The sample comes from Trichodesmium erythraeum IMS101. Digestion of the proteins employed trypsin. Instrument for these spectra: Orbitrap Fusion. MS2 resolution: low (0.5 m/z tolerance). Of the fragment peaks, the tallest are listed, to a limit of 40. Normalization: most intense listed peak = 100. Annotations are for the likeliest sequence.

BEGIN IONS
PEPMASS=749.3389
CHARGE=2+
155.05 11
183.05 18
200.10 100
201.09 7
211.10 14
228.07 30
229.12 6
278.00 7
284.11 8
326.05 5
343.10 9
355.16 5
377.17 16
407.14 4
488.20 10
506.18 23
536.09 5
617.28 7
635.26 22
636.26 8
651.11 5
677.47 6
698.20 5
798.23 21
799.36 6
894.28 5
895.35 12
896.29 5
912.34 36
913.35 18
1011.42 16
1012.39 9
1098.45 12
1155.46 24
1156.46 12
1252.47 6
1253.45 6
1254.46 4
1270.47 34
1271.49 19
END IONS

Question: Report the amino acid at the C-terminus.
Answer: Lysine, K.

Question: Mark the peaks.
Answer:
  377.17 y3
  506.18 y4
  635.26 y5
  798.23 y6
  912.34 y7
  1011.42 y8
  1098.45 y9
  1155.46 y10
  1270.47 y11
  228.07 b2
  343.10 b3
  488.20 y4-H2O
  617.28 y5-H2O
  894.28 y7-H2O
  895.35 y7-NH3
  1252.47 y11-H2O
  211.10 b2-NH3
  326.05 b3-NH3
  200.10 a2
  636.26 y5 iso1
  799.36 y6 iso1
  896.29 y7-NH3 iso1
  913.35 y7 iso1
  1012.39 y8 iso1
  1156.46 y10 iso1
  1271.49 y11 iso1

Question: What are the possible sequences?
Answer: NLDGSVNYEETEK
Estimated probability: 0.99